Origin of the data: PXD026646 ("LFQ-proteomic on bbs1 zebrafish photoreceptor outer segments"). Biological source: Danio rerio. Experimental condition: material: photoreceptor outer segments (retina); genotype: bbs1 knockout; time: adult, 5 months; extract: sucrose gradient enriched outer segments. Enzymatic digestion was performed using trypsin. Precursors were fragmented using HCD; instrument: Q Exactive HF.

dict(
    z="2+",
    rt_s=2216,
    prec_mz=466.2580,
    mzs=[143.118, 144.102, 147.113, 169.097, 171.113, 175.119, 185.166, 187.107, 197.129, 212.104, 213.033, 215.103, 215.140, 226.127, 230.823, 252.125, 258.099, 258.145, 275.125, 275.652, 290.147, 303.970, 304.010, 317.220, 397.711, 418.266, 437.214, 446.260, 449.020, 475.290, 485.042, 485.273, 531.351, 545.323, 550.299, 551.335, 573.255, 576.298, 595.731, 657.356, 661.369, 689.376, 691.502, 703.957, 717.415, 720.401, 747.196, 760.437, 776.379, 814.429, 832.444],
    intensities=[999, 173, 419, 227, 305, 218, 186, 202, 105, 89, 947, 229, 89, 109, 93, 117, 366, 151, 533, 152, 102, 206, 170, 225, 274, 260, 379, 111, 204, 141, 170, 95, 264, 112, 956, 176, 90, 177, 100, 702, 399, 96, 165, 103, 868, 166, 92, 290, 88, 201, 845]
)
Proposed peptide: VDGELTGLK
Confidence in the match: high
Modified residues: none | Formula: C40H70N10O15 | Calculated mass: 930.5022 Da | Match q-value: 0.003 | Neutral mass: 930.501 Da
Identified fragments:
717.415: y7
832.444: y8
147.113: y1
531.351: y5
418.266: y4
215.103: b2
317.220: y3
187.107: a2
814.429: y8-H2O